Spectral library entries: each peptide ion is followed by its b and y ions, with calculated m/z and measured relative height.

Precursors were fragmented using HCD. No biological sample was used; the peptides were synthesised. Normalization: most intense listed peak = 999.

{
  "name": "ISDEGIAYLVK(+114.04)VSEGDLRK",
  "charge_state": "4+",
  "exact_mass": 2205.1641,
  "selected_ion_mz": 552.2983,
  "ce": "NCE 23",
  "mz": [201.123,208.653,294.677,316.150,359.198,382.547,402.714,415.570,416.298,445.193,452.248,453.265,502.214,507.619,531.298,568.993,573.317,588.000,615.298,622.852,631.014,669.357,679.394,686.336,698.367,717.389,745.398,760.925,796.444,804.421,849.399,852.986,881.497,946.018,962.483],
  "RelativeIntensity": [220,10,30,10,10,20,20,60,20,30,70,150,200,230,220,30,240,70,150,649,70,559,529,180,999,20,20,450,609,40,140,30,240,100,40],
  "annotation": ["b2","y3^2","y5^2","b3","y6^2","y9^3","y7^2","y10^3","y3","b4","y8^2","y11^3","b5","y12^3","y13^3","y14^3","y9^2","y15^3","b6","y10^2","y16^3","y17^3","y11^2","b7","y18^3","y6","b13^2","y12^2","y13^2","y7","b8","y14^2","y15^2","y16^2","b9"]
}

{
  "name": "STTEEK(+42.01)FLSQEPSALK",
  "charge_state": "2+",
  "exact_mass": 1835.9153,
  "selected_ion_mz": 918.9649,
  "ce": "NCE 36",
  "mz": [147.113,189.087,260.197,331.234,418.266,515.319,644.361,772.420,859.452,865.394,972.536,1119.604,1289.710,1418.753,1547.795],
  "RelativeIntensity": [120,50,160,80,90,999,100,30,350,30,270,250,140,30,30],
  "annotation": ["y1","b2","y2","y3","y4","y5","y6","y7","y8","b7","y9","y10","y11","y12","y13"]
}

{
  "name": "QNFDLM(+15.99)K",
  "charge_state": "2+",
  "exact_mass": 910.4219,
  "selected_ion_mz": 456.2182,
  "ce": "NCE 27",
  "mz": [147.113,243.109,294.148,335.167,390.177,392.189,407.232,522.259,618.288,669.328,765.324,783.371],
  "RelativeIntensity": [524,180,655,262,33,49,737,999,16,901,49,229],
  "annotation": ["y1","b2","y2","y5^2","b3","y6^2","y3","y4","b5","y5","b6","y6"]
}

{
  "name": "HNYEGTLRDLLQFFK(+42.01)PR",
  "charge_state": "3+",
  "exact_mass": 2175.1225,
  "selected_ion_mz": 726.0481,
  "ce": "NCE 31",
  "mz": [175.119,252.109,272.172,415.172,442.277,543.752,544.215,589.346,600.294,656.836,720.865,736.414,737.930,794.399,816.965,864.473,881.486,952.986,963.018,977.557,1020.039,1090.641,1205.668],
  "RelativeIntensity": [10,240,20,20,10,10,10,20,20,20,40,50,20,20,200,60,230,20,779,40,999,10,20],
  "annotation": ["y1","b2","y2","b3","y3","b9^2","b4","y4","b10^2","b11^2","b12^2","y5","y11^2","b13^2","y13^2","y6","y14^2","b15^2","y15^2","y7","y16^2","y8","y9"]
}

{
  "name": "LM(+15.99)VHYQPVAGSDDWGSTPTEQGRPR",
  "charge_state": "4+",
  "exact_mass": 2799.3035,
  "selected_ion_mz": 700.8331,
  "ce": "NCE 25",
  "mz": [394.692,443.218,457.897,470.752,492.752,497.254,521.275,528.271,556.781,564.791,582.599,593.302,606.279,660.317,671.652,686.342,715.324,743.855,788.376,801.369,808.364,844.885,847.402,873.396,896.414,908.914,958.448,984.497,1006.975,1055.534,1112.556,1429.642],
  "RelativeIntensity": [170,230,20,30,170,10,20,110,30,70,20,380,60,30,150,260,30,160,370,130,20,120,20,470,20,999,40,90,80,40,20,10],
  "annotation": ["b6^2","b7^2","y12^3","y8^2","b8^2","b4","y9^2","b9^2","b10^2","y10^2","y16^3","y11^2","y17^3","b5","y19^3","y12^2","b13^2","y13^2","b6","y14^2","b14^2","y15^2","y23^3","y16^2","y24^3","y17^2","y18^2","b8","y19^2","b9","b10","b13"]
}

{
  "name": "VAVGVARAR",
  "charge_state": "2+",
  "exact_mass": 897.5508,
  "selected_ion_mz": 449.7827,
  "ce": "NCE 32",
  "mz": [171.113,175.119,237.151,246.156,270.181,286.685,315.196,327.203,364.730,400.248,402.257,426.271,473.294,572.363,629.384,653.409,724.446,728.453,799.490],
  "RelativeIntensity": [999,500,10,90,90,40,120,170,809,969,40,20,300,180,709,140,100,400,210],
  "annotation": ["b2","y1","y4^2","y2","b3","y5^2","y6^2","b4","y7^2","y8^2","y3","b5","y4","y5","y6","b7","b8","y7","y8"]
}

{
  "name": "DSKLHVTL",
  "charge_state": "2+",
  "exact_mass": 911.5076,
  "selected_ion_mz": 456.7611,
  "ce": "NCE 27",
  "mz": [132.102,203.066,233.150,291.156,331.161,332.218,340.690,355.732,391.214,399.248,444.245,469.277,581.304,582.361,680.373,710.456,781.420,797.488],
  "RelativeIntensity": [180,90,999,150,30,60,300,110,859,589,70,110,579,60,639,120,100,30],
  "annotation": ["y1","b2","y2","b5^2","b3","y3","b6^2","y6^2","b7^2","y7^2","b4","y4","b5","y5","b6","y6","b7","y7"]
}

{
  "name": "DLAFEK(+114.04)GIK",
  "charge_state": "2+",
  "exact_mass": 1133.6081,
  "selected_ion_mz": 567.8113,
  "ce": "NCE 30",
  "mz": [147.113,229.118,260.197,300.155,317.218,418.237,447.224,453.756,510.298,559.356,576.266,688.399,835.467,906.504,988.510,1019.588],
  "RelativeIntensity": [200,659,30,210,120,100,20,170,50,190,30,410,749,999,30,40],
  "annotation": ["y1","b2","y2","b3","y3","y6^2","b4","y7^2","y8^2","y4","b5","y5","y6","y7","b8","y8"]
}

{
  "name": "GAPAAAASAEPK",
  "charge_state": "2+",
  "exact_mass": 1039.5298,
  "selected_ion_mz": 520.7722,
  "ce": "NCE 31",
  "mz": [129.066,147.113,226.119,244.166,297.156,368.193,439.230,444.245,456.743,492.261,531.277,602.314,673.352,744.389,815.426,912.479],
  "RelativeIntensity": [20,70,70,190,60,60,20,20,999,20,60,120,180,320,170,60],
  "annotation": ["b2","y1","b3","y2","b4","b5","b6","y4","y10^2","y11^2","y5","y6","y7","y8","y9","y10"]
}

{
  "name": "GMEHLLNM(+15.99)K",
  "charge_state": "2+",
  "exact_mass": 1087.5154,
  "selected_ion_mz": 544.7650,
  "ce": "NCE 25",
  "mz": [147.113,189.069,294.148,318.112,386.213,398.195,408.191,450.734,455.171,516.254,521.275,568.255,634.359,681.339,771.418,795.382,900.461,942.417],
  "RelativeIntensity": [529,440,260,120,999,30,629,869,669,390,979,739,699,669,669,320,380,310],
  "annotation": ["y1","b2","y2","b3","y6^2","b7^2","y3","y7^2","b4","y8^2","y4","b5","y5","b6","y6","b7","y7","b8"]
}

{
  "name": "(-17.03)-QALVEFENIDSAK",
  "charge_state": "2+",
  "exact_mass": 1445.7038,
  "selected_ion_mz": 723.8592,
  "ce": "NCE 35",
  "mz": [147.113,183.076,218.150,296.160,305.182,395.229,420.209,524.271,533.293,647.336,776.378,923.447,1052.490,1151.558],
  "RelativeIntensity": [210,40,80,519,350,519,509,130,190,400,420,969,999,110],
  "annotation": ["y1","b2","y2","b3","y3","b4","y4","b5","y5","y6","y7","y8","y9","y10"]
}